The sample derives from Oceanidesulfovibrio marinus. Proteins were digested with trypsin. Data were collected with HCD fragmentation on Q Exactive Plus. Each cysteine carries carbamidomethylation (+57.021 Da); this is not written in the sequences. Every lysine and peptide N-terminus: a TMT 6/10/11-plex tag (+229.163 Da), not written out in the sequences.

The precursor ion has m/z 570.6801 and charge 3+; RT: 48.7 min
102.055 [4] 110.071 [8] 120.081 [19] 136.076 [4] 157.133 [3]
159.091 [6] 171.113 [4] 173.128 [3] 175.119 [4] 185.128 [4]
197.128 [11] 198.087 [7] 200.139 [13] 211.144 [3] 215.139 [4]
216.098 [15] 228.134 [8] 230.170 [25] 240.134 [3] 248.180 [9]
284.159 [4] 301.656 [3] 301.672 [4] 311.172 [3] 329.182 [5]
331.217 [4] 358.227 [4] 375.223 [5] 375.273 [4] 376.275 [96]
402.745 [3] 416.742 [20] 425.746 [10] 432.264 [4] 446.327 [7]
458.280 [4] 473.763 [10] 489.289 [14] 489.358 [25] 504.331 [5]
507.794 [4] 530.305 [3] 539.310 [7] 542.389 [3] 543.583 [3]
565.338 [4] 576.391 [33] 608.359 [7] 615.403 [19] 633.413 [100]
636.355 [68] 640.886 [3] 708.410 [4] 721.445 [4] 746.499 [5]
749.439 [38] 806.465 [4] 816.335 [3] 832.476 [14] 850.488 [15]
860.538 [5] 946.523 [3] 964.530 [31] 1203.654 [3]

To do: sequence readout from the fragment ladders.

At charge 3+, a precursor m/z of 570.6801 gives a neutral mass of 1709.018 Da.

In the y series, reading runs from the C-terminus and begins at water plus a proton (19.018):
y1 376.275: +357.257 = K(+229.16)
y2 489.358: +113.083 = L/I
y3 576.391: +87.033 = S
y4 633.413: +57.022 = G
y5 746.499: +113.086 = L/I
y6 860.538: +114.039 = N
MH+ minus the last y ion: 849.49 = a gap, left open

b ladder (N-terminus first), start = proton (1.007):
b1 331.217: +330.210 = T with the terminal +229.16
b2 432.264: +101.047 = T
b3 489.289: +57.025 = G
b4 636.355: +147.066 = F
b5 749.439: +113.084 = L/I
b6 850.488: +101.049 = T
b7 964.530: +114.042 = N

The peptide matched here is TTGFLTNLGSIK; its mass is calculated as 1709.013 Da. The ladders do not distinguish L from I.

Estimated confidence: near certain
Ion assignments: 120.08 -> imm. F | 171.11 -> int LG | 197.13 -> int LT-H2O | 198.09 -> int TN-H2O | 200.14 -> int NL-CO | 215.14 -> int LT | 216.10 -> int TN | 228.13 -> int NL | 230.17 -> cleaved tag | 311.17 -> int LTN-H2O | 329.18 -> int LTN | 331.22 -> b1 | 376.28 -> y1 | 432.26 -> b2 | 489.29 -> b3 | 489.36 -> y2 | 576.39 -> y3 | 608.36 -> a4 | 615.40 -> y4-H2O | 633.41 -> y4 | 636.36 -> b4 | 721.45 -> a5 | 746.50 -> y5 | 749.44 -> b5 | 832.48 -> b6-H2O | 850.49 -> b6 | 860.54 -> y6 | 946.52 -> b7-H2O | 964.53 -> b7 | 1203.65 -> b10-H2O